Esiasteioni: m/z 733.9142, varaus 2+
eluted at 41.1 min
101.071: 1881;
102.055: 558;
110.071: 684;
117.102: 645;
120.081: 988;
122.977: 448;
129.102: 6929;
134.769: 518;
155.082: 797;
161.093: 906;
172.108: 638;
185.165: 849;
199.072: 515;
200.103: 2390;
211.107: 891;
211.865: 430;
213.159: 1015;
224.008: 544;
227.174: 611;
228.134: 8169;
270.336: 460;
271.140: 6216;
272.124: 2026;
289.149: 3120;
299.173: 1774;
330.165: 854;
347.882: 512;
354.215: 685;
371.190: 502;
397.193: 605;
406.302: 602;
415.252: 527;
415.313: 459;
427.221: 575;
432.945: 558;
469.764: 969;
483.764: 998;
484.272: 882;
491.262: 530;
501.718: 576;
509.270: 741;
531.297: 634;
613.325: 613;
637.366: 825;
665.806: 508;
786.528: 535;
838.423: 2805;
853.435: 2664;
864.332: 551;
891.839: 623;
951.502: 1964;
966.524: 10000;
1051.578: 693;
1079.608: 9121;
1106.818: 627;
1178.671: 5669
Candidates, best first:
1. KPAGPSVSELIVQAA | 99%
PTMs: none | Mass error: -0.1 ppm | Matched intensity: 70% | From protein: Histone H1.1 (H1-1, Q02539) | Residues: 37-51 | Taxon: Homo sapiens
Fragment ions: 161.093 -> y2, 289.149 -> y3, 354.215 -> b4, 637.366 -> b7, 853.435 -> b9, 427.221 -> b9++, 966.524 -> b10, 483.764 -> b10++, 1079.608 -> b11, 1178.671 -> b12, 271.140 -> y3-H2O, 272.124 -> y3-NH3, 371.190 -> y4-NH3, 484.272 -> y5-NH3, 531.297 -> b11-H2O++, 155.082 -> internal GP, 172.108 -> internal QA-CO, 185.165 -> internal IV-CO, 200.103 -> internal QA, 213.159 -> internal IV, 227.174 -> internal LI, 228.134 -> internal VQ, 299.173 -> internal VQA, 330.165 -> internal SEL, 509.270 -> internal PAGPSV, 101.071 -> imm. Q, 102.055 -> imm. E

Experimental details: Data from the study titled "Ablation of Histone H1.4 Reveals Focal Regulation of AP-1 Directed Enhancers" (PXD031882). The sample derives from Homo sapiens. The study asks how loss of the linker histone H1.4 affects chromatin and gene regulation in human osteosarcoma cells. Acid-soluble proteins (including H1 variants) were profiled by LC-MS from parental UL3 cells (9 biological replicates) and two H1.4-ablated clones, A and B (6 biological replicates each), each run in technical quadruplicate. Sample details: material: cells; extract: acid-soluble proteins (perchloric acid); strain: UL3 (osteosarcoma); genotype: wild type (parental). The digesting enzyme was trypsin. Acquisition: HCD on Q Exactive.